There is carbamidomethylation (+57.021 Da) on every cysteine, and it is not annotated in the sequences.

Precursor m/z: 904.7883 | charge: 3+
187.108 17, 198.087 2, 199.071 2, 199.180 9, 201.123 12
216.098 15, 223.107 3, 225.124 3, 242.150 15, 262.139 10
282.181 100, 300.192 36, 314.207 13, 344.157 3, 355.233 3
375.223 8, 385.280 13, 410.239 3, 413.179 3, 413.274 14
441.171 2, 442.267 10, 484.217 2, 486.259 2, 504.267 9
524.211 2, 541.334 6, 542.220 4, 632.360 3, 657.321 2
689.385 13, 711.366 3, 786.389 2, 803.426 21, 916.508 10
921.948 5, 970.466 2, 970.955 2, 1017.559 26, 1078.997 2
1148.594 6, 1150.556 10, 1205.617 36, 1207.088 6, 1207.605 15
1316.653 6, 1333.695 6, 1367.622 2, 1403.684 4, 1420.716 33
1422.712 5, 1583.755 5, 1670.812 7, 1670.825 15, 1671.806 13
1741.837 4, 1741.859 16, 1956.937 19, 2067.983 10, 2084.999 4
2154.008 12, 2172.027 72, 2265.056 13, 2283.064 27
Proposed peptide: VSLLQSQNTASYSQGMTLNGKELDK
ID confidence: secure
Runners-up: none
Calculated monoisotopic mass: 2711.3436 Da
Protein match: Putative anaerobic ribonucleoside-triphosphate reductase (NVIE_020280, A0A060HM85)
Residues: 604-628
Organism: Nitrososphaera viennensis
Precursor neutral mass: 2711.343 Da
Order not shown by the fragments: V1-S2, S13-Q14, D24-K25
Peak annotations:
187.108 17 "b2", 198.087 2 "int. QS-H2O", 199.071 2 "n/a", 199.180 9 "n/a", 201.123 12 "int. SL"
216.098 15 "int. QS", 223.107 3 "n/a", 225.124 3 "n/a", 242.150 15 "int. LQ", 262.139 10 "y2"
282.181 100 "b3-H2O", 300.192 36 "b3", 314.207 13 "int. SLL", 344.157 3 "int. QSQ", 355.233 3 "int. LLQ"
375.223 8 "y3", 385.280 13 "a4", 410.239 3 "n/a", 413.179 3 "n/a", 413.274 14 "b4"
441.171 2 "n/a", 442.267 10 "int. SLLQ", 484.217 2 "n/a", 486.259 2 "y4-H2O", 504.267 9 "y4"
524.211 2 "n/a", 541.334 6 "b5", 542.220 4 "n/a", 632.360 3 "y5", 657.321 2 "n/a"
689.385 13 "y6", 711.366 3 "n/a", 786.389 2 "n/a", 803.426 21 "y7", 916.508 10 "y8"
921.948 5 "y17²⁺", 970.466 2 "y18-NH3²⁺", 970.955 2 "n/a", 1017.559 26 "y9", 1078.997 2 "n/a"
1148.594 6 "y10", 1150.556 10 "y21²⁺", 1205.617 36 "y11", 1207.088 6 "y22²⁺", 1207.605 15 "n/a"
1316.653 6 "y12-NH3", 1333.695 6 "n/a", 1367.622 2 "n/a", 1403.684 4 "y13-NH3", 1420.716 33 "y13"
1422.712 5 "n/a", 1583.755 5 "y14", 1670.812 7 "y15", 1670.825 15 "n/a", 1671.806 13 "y15 M+1"
1741.837 4 "y16", 1741.859 16 "n/a", 1956.937 19 "y18", 2067.983 10 "y19-NH3", 2084.999 4 "y19"
2154.008 12 "y20-H2O", 2172.027 72 "y20", 2265.056 13 "n/a", 2283.064 27 "y21-NH3"

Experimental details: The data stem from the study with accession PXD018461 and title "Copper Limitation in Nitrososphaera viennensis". The origin of the sample is Nitrososphaera viennensis EN76. The digesting enzyme was trypsin. Spectrometer: Q Exactive Plus. Note that fragments of known charge are reported as if singly charged.